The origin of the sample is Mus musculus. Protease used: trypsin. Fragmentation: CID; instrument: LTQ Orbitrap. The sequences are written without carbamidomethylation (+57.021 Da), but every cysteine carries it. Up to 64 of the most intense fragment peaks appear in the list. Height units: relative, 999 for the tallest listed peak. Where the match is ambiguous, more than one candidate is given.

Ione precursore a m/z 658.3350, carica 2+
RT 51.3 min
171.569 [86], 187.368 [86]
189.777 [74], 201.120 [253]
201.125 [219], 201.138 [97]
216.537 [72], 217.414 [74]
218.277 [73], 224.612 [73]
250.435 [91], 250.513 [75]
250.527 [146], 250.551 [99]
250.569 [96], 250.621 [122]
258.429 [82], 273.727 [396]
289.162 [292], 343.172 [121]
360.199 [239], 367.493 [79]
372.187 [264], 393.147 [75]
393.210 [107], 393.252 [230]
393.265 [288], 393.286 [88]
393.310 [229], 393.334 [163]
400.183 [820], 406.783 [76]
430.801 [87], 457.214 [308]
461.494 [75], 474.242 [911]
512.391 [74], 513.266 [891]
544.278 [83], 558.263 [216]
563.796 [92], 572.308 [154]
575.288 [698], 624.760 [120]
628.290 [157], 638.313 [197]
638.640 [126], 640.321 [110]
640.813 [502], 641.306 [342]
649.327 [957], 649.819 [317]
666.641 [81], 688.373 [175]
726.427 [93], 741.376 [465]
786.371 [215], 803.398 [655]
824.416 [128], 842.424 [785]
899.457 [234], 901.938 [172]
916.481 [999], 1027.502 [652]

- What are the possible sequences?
  (carb)-ENIIDLTNANR
Certainty: fairly confident, 90%

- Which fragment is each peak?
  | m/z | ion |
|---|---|
| 289.162 | y2 |
| 343.172 | y3-NH3 |
| 360.199 | y3 |
| 372.187 | a3 |
| 400.183 | b3 |
| 457.214 | y4-NH3 |
| 474.242 | y4 |
| 513.266 | b4 |
| 558.263 | y5-NH3 |
| 563.796 | y10-NH3(2+) |
| 572.308 | y10(2+) |
| 575.288 | y5 |
| 628.290 | b5 |
| 649.327 | precursor-H2O(2+) |
| 649.819 | precursor-NH3(2+) |
| 688.373 | y6 |
| 741.376 | b6 |
| 786.371 | y7-NH3 |
| 803.398 | y7 |
| 824.416 | b7-H2O |
| 842.424 | b7 |
| 899.457 | y8-NH3 |
| 916.481 | y8 |
| 1027.502 | b9 |

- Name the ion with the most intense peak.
  The peak at m/z 916.481 is assigned to y8, which represents the last 8 residues (IDLTNANR), charge 1+.

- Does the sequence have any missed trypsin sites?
  The peptide contains none.

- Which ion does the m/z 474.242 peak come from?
  The signal at m/z 474.242 corresponds to y4, namely the last 4 residues (NANR), charge 1+.